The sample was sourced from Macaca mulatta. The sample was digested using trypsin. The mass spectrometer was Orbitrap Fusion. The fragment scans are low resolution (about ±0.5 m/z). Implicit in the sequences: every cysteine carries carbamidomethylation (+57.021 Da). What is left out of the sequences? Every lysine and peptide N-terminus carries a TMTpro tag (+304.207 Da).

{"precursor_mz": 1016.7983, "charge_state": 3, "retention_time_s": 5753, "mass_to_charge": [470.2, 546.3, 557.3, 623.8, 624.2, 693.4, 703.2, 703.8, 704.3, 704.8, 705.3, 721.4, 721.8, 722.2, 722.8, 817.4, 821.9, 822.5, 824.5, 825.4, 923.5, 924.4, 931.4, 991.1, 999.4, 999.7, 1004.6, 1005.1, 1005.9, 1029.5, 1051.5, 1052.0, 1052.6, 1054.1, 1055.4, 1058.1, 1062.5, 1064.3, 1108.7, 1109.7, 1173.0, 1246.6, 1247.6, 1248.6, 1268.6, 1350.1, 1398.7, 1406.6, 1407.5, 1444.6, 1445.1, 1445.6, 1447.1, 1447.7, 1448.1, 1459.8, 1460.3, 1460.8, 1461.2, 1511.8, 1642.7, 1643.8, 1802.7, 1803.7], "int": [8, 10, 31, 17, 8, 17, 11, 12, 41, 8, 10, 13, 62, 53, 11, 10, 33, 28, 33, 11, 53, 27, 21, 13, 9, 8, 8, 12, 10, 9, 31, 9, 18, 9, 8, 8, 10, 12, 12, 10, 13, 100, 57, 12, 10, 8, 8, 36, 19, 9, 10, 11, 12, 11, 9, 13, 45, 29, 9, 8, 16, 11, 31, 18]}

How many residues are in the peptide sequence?
The peptide is 23 residues long.

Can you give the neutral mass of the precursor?
First m/z − 1.00728, then × 3: 3047.373 Da.

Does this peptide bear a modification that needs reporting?
No.

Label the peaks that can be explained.
y4 = 470.2, b2 = 546.3, y5 = 557.3, y11²⁺ = 623.8, b3 = 693.4, y12²⁺ = 703.8, y6 = 704.3, y7 = 817.4, b11²⁺ = 821.9, b4 = 824.5, b4 13C = 825.4, b5 = 923.5, b5 13C = 924.4, y8 = 931.4, y17²⁺ = 999.4, b6 = 1051.5, y9 = 1062.5, b7 = 1108.7, b7 13C = 1109.7, b17²⁺ = 1173.0, b18²⁺ or y11 = 1246.6, b8 = 1268.6, y12 = 1406.6, y12 13C = 1407.5, b10 = 1511.8, b11 = 1642.7, b11 13C = 1643.8, b12 = 1802.7, b12 13C = 1803.7

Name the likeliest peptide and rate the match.
LQFMVQGCENMCPSMNLFSHGTR
Confidence in the match: 99%

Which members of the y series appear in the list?
y4, y5, y6, y7, y8, y9, y11, y12 and y17.